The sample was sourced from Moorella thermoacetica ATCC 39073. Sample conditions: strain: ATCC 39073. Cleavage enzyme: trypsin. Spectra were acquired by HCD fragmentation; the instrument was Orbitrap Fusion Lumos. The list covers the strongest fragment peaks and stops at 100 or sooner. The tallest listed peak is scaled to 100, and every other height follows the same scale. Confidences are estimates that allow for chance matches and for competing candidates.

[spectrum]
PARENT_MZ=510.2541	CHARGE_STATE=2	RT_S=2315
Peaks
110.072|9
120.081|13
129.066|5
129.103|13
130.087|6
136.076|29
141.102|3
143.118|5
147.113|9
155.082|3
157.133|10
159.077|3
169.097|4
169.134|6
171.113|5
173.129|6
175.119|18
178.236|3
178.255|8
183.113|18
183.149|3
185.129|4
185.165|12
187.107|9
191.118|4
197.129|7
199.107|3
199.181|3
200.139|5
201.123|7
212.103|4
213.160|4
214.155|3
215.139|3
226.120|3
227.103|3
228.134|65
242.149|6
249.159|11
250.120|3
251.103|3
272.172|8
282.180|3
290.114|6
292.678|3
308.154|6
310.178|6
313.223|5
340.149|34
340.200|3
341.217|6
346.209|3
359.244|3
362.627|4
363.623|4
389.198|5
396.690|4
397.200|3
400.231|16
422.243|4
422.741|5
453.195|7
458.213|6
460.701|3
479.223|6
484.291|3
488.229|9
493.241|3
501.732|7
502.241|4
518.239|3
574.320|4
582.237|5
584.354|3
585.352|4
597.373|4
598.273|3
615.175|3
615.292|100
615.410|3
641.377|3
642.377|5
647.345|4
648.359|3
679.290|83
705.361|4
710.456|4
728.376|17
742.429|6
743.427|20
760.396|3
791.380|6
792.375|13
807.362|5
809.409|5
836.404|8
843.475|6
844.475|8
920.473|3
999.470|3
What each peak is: 129.066 b2, 175.119 y1, 200.139 a3, 228.134 b3, 313.223 a4, 340.149 y5++, 341.217 b4, 389.198 y3-CH4SO, 396.690 y6++, 453.195 y3, 518.239 y4-CH4SO, 582.237 y4, 615.292 y5-CH4SO, 679.290 y5, 728.376 y6-CH4SO, 792.375 y6
Leading candidate: GAVLPEMM[Oxidation]R
Estimated confidence: 55%
Runners-up: GAVLPEM[Oxidation]MR [45%]
Positional isomers that this scan does not fully resolve.
Measured neutral mass: 1018.494 Da